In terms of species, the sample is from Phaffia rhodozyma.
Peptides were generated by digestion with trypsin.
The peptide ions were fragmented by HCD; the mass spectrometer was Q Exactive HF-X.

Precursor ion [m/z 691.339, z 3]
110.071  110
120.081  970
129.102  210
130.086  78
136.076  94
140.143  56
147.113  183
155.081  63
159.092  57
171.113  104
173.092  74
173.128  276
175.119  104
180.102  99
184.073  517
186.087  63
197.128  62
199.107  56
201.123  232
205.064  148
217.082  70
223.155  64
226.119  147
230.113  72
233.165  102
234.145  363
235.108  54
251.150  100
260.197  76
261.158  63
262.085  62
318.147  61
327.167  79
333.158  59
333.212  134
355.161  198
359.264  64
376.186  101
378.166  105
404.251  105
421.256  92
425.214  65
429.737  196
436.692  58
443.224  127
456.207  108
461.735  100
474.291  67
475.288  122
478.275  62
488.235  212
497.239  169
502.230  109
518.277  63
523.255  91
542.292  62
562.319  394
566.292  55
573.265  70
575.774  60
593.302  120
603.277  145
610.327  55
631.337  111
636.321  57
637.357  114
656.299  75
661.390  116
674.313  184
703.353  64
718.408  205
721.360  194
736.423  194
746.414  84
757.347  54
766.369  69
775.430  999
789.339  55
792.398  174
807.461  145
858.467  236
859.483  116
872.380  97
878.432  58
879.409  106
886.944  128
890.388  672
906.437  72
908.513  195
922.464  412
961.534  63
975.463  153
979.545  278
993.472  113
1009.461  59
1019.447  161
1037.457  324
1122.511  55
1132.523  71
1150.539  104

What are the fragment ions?
147.113 y1 +K | 234.145 y2 +S | 333.212 y3 +V | 404.251 y4 +A | 475.288 y5 +A | 562.319 y6 +S | 661.390 y7 +V | 718.408 y8 +G | 775.430 y9 +G | 922.464 y10 +M(+15.99) | 461.735 y10++ | 518.277 y11++ +L | 199.107 b2 +TP | 327.167 b3 +Q | 456.207 b4 +E | 603.277 b5 +F | 674.313 b6 +A | 890.388 b8 +TD | 1037.457 b9 +F | 1150.539 b10 +L | 129.102 y1-H2O | 130.086 y1-NH3 | 858.467 y10-CH4SO | 429.737 y10-CH4SO++ | 656.299 b6-H2O | 757.347 b7-H2O | 872.380 b8-H2O | 1019.447 b9-H2O | 1132.523 b10-H2O | 171.113 a2 | 1009.461 a9 | 155.081 internal AT-H2O | 173.092 internal AT | 205.064 internal M(+15.99)G | 217.082 internal TD | 226.119 internal PQ | 230.113 internal SAA | 233.165 internal FL-CO | 261.158 internal FL | 262.085 internal M(+15.99)GG | 318.147 internal LM(+15.99)G | 355.161 internal PQE | 376.186 internal DFL | 502.230 internal PQEF | 573.265 internal PQEFA | 120.081 immonium F

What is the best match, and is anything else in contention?
TPQEFATDFLM(+15.99)GGVSAAVSK (almost certain)

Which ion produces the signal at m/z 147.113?
m/z 147.113 corresponds to y1, i.e. the last residue (K), charge 1+.

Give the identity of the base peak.
The ion y9 accounts for m/z 775.430: the last 9 residues (GGVSAAVSK), charge 1+.

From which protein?
ADP/ATP translocase (A0A0F7SX68), residues 8 to 27.

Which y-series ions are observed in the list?
y1, y2, y3, y4, y5, y6, y7, y8, y9, y10 and y11.